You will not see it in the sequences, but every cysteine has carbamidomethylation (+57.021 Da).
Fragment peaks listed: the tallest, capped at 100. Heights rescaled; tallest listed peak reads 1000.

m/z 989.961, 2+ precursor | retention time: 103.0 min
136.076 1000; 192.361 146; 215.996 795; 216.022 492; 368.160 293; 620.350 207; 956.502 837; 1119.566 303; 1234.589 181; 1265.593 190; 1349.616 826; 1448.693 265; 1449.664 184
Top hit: GFYYVDDYPEEALELR (strong, 90%)
PTMs: none
Formula: C92H127N19O30
Monoisotopic mass: 1977.8996 Da
Explained intensity: 65%
Bonds covered: 6 of 15
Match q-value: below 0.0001
Annotation:
956.502  y8+
1119.566  y9+
1234.589  y10+
1349.616  y11+
1448.693  y12+
368.160  b3+
136.076  immonium Y

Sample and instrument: The sample comes from Streptococcus mutans serotype C. Sample details: material: cytoplasmic membrane; medium: Terleckyj defined medium; genotype: sfp deletion. Proteins were digested with trypsin. Mass spectrometer used: Q Exactive HF.